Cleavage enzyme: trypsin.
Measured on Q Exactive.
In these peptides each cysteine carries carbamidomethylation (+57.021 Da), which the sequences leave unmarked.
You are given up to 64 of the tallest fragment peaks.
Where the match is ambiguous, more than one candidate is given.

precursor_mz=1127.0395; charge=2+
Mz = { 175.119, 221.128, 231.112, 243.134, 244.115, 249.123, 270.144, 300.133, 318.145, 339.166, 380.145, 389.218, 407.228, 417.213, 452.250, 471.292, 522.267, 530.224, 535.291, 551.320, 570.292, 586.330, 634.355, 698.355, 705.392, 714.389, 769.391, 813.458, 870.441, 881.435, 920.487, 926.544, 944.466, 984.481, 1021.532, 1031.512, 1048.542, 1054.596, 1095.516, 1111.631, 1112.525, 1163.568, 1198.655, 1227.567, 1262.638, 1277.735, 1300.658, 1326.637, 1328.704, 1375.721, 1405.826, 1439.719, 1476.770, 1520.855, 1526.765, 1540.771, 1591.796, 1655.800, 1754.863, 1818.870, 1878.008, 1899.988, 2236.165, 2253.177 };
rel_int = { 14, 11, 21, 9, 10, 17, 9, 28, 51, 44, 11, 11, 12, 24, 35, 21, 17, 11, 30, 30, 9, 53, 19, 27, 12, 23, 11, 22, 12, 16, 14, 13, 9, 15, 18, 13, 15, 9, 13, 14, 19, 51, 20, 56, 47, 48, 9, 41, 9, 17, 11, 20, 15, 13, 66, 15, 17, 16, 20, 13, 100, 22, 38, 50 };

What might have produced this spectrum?
FTSVYDTLVDQNTAYGM(+15.99)ALK 0.99

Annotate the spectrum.
a2 = 221.13, b2-H2O = 231.11, b2 = 249.12, b3-H2O = 318.15, int. YDT = 380.15, b4-H2O = 417.21, y5-CH4SO = 471.29, y5 = 535.29, y6-CH4SO = 634.36, y6 = 698.36, y7-CH4SO = 705.39, y7 = 769.39, y8 = 870.44, y9-CH4SO = 920.49, y9 = 984.48, y10-CH4SO = 1048.54, y10-NH3 = 1095.52, y11-CH4SO = 1163.57, y11 = 1227.57, y12-CH4SO = 1262.64, y12 = 1326.64, y13-CH4SO = 1375.72, y13 = 1439.72, y14-CH4SO = 1476.77, y14 = 1540.77, y15-CH4SO = 1591.80, y15 = 1655.80, y16-CH4SO = 1754.86, y16 = 1818.87

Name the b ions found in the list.
b2.

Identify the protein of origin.
Pectate lyase superfamily protein domain-containing protein (LOC112286379, A0A2K1K3Y9, Physcomitrium patens), residues 425 to 444.

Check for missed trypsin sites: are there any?
It has none.

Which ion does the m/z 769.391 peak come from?
m/z 769.391 corresponds to y7, i.e. the last 7 residues (AYGMALK), charge 1+.